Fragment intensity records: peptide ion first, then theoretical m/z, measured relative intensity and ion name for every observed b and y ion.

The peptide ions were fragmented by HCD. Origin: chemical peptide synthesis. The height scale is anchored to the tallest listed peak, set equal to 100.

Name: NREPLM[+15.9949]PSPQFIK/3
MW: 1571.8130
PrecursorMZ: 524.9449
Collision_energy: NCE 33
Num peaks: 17
147.113 15 y1
200.601 2 b3++
204.136 7 y3++
249.127 8 b4++
260.197 4 y2
271.151 2 b2
379.187 11 b6++
400.194 23 b3
407.265 8 y3
408.734 5 y7++
497.247 27 b4
610.331 100 b5
632.377 42 y5
719.409 7 y6
757.366 18 b6
816.461 63 y7
963.497 2 y8

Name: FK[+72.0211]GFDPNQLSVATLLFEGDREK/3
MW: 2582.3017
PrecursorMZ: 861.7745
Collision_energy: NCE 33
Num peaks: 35
147.113 14 y1
348.192 61 b2
405.213 52 b3
432.257 27 y3
439.706 12 b7++
440.712 7 y7++
497.254 8 y8++
503.735 22 b8++
552.282 7 b4
560.277 8 b9++
603.793 5 b10++
604.305 46 y5
639.838 7 y11++
667.309 42 b5
732.888 5 y13++
733.348 27 y6
764.361 4 b6
853.460 8 y15++
878.404 11 b7
880.416 77 y7
910.481 5 y16++
959.007 100 y17++
993.500 65 y8
1006.463 22 b8
1016.521 13 y18++
1090.055 6 y19++
1106.584 36 y9
1118.566 41 y20++
1119.547 22 b9
1206.579 5 b10
1207.632 63 y10
1278.669 92 y11
1377.737 31 y12
1464.769 76 y13
1577.853 38 y14

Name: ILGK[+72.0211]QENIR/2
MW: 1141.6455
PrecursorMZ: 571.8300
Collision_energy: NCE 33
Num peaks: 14
175.119 11 y1
227.175 10 b2
284.197 2 b3
288.203 4 y2
402.246 6 y3
430.235 3 y6++
458.746 2 y7++
484.313 1 b4
515.288 5 y8++
531.289 10 y4
659.347 28 y5
859.463 7 y6
916.485 100 y7
1029.569 15 y8